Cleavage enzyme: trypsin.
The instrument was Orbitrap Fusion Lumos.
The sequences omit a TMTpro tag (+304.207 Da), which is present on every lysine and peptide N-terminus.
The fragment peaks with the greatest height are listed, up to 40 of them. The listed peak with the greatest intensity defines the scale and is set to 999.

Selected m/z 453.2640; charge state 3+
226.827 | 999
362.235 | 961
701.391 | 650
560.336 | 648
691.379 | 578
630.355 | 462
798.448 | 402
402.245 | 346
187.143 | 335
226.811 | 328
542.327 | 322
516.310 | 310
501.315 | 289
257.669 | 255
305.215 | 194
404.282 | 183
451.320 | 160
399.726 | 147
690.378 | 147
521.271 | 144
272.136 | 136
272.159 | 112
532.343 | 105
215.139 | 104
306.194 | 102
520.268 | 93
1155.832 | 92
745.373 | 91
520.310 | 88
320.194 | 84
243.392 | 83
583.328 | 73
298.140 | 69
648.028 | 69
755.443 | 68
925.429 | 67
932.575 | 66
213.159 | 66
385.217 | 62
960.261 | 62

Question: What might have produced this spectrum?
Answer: GPTPAEVLNR
P(correct): 99%

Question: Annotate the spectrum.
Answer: 213.159 (int. VL); 272.136 (y2-NH3+); 298.140 (int. PAE); 305.215 (whole tag); 362.235 (b1+); 385.217 (y3-NH3+); 399.726 (y7++); 402.245 (y3+); 501.315 (y4+); 532.343 (a3+); 542.327 (b3-H2O+); 560.336 (b3+); 630.355 (y5+); 701.391 (y6+); 798.448 (y7+)

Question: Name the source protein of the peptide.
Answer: Putative N-acetylneuraminic acid synthetase (neuB, Q6MMF1), residues 289 to 298.

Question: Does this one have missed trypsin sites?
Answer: None were missed.

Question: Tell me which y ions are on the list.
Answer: y3, y4, y5, y6 and y7.